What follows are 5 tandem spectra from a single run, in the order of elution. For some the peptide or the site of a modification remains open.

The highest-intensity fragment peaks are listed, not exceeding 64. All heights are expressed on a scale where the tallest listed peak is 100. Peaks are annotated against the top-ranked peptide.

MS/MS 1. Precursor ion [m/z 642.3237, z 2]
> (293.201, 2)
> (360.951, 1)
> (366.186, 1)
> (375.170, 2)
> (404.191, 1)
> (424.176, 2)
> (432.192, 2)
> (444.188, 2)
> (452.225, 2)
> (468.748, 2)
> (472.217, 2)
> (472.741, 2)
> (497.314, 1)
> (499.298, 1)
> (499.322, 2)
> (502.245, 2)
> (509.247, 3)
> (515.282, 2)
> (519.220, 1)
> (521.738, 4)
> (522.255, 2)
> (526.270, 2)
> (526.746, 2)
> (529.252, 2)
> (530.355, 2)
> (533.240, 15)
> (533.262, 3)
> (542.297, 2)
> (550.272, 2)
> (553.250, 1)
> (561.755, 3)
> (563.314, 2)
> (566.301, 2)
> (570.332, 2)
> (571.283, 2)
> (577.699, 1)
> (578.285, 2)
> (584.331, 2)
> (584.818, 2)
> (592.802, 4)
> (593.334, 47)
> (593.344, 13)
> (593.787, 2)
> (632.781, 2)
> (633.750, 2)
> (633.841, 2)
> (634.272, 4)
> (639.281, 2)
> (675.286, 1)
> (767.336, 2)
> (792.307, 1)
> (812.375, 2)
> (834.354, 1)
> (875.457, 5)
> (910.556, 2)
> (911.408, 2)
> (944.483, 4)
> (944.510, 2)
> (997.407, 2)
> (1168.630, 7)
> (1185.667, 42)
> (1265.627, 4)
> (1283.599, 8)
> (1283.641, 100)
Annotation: 875.46 y7 | 521.74 y8 2+ | 578.29 y9 2+ | 639.28 b5 | 944.48 y8-H3PO4 | 472.74 y8-H3PO4 2+ | 593.33 prec-H3PO4 2+ | 1283.64 prec
Proposed sequence: KIS[+79.9663]TEDINKR (prob. 90%)
Modified residues: phosphorylation on S3
Error: +3.6 ppm
Precursor neutral mass: 1282.633 Da
Order not fixed by the main ion series: T4-E5, D6-R10

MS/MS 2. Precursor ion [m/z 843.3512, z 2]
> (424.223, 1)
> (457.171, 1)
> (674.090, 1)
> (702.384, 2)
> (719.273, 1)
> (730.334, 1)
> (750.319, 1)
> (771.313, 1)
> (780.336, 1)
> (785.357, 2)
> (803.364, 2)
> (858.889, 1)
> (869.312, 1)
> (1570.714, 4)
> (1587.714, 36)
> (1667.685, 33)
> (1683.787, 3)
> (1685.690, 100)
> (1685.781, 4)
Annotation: 702.38 y5 | 750.32 y12 2+ | 771.31 b8-H3PO4 | 1685.69 prec
Proposed sequence: EGHGS[+79.9663]SSFDRELER (prob. 20%); or EGHGSS[+79.9663]SFDRELER (prob. 20%); or EGHGSSS[+79.9663]FDRELER (prob. 20%)
These differ only in where the modification sits.
Precursor neutral mass: 1684.688 Da

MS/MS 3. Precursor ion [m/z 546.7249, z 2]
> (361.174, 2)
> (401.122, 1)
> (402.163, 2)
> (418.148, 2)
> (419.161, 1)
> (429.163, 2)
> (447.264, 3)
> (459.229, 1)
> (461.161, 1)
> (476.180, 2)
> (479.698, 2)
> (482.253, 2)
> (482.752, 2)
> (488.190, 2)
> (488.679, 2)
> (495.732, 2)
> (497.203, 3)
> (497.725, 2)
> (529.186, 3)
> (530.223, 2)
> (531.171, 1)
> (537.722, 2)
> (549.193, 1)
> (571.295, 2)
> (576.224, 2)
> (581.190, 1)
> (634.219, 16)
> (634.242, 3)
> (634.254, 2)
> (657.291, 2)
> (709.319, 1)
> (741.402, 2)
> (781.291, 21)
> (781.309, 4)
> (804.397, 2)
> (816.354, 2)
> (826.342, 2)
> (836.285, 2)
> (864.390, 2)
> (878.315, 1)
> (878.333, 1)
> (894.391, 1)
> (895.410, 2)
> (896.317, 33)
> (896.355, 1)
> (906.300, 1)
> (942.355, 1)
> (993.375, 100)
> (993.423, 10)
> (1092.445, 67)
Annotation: 418.15 y2 | 634.22 y4 | 781.29 y5 | 896.32 y6 | 993.38 y7 | 459.23 b4 | 401.12 y2-NH3 | 529.19 y3-H2O | 878.32 y6-H2O | 488.19 y7-H2O 2+ | 488.68 y7-NH3 2+ | 657.29 b6-H2O | 497.73 prec-H3PO4 2+ | 537.72 prec-H2O 2+ | 1092.45 prec
Proposed sequence: VPDFSEY[+79.9663]R (prob. 99%)
Modified residues: phosphorylation on Y7
Error: +2.5 ppm
Precursor neutral mass: 1091.435 Da
Order not fixed by the main ion series: S5-E6, Y7-R8

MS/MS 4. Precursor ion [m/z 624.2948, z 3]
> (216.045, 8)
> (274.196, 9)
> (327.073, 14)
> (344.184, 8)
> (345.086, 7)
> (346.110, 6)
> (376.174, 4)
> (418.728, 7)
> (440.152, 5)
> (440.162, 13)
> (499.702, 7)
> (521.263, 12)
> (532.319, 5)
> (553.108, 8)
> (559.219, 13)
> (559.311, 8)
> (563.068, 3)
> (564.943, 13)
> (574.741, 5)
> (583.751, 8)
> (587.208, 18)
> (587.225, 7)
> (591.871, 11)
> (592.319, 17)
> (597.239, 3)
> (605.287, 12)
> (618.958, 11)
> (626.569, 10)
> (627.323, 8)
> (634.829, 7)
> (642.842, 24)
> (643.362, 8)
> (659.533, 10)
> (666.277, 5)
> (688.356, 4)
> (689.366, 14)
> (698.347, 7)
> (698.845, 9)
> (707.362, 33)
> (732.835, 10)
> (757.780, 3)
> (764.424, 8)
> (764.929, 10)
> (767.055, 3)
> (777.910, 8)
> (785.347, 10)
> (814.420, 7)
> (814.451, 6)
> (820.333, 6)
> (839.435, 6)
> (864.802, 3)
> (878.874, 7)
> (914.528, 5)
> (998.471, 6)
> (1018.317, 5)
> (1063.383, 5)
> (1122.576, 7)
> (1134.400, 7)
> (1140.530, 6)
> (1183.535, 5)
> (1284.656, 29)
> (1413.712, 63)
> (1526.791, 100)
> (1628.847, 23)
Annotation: 559.31 y5 | 688.36 y6 | 592.32 y10 2+ | 1284.66 y11 | 642.84 y11 2+ | 1413.71 y12 | 707.36 y12 2+ | 1526.79 y13 | 814.42 y14 2+ | 345.09 b2 | 587.21 b4 | 1183.54 b9 | 698.35 y12-H2O 2+ | 698.85 y12-NH3 2+ | 327.07 b2-H2O | 440.16 b3-H2O | 583.75 b9-NH3 2+ | 732.84 b12-H2O 2+ | 216.05 a1 | 559.22 a4 | 344.18 internal-TLE
Proposed sequence: Y[+79.9663]TLETRPNQEGIDVR (prob. 98%)
Modified residues: phosphorylation on Y1
Error: +0.2 ppm
Precursor neutral mass: 1869.863 Da
Order not fixed by the main ion series: R6-Q9, G11-R15

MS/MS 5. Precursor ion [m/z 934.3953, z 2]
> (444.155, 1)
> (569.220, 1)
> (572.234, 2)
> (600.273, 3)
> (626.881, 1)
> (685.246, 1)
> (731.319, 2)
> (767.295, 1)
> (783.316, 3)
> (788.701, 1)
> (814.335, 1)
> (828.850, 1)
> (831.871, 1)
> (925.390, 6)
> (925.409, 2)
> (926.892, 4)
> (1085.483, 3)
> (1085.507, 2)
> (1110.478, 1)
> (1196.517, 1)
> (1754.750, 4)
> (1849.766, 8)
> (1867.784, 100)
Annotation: 600.27 y5 | 731.32 y6 | 1085.48 y9 | 828.85 y13 2+ | 783.32 b6 | 1196.52 y10-NH3 | 925.39 prec-H2O 2+ | 1867.78 prec
Proposed sequence: NPIY[+79.9663]SQPAWMNDSHK (prob. 70%); or NPIYS[+79.9663]QPAWMNDSHK (prob. 20%)
These differ only in where the modification sits.
Precursor neutral mass: 1866.776 Da

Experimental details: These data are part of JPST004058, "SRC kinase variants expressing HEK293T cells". The sample analysed here came from Homo sapiens. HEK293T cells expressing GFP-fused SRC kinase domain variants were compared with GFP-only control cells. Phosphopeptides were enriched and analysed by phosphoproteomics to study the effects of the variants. Recorded for this sample: strain: HEK293T; material: cell lysate; extract: TiO2 phosphopeptide enrichment. enzyme=trypsin.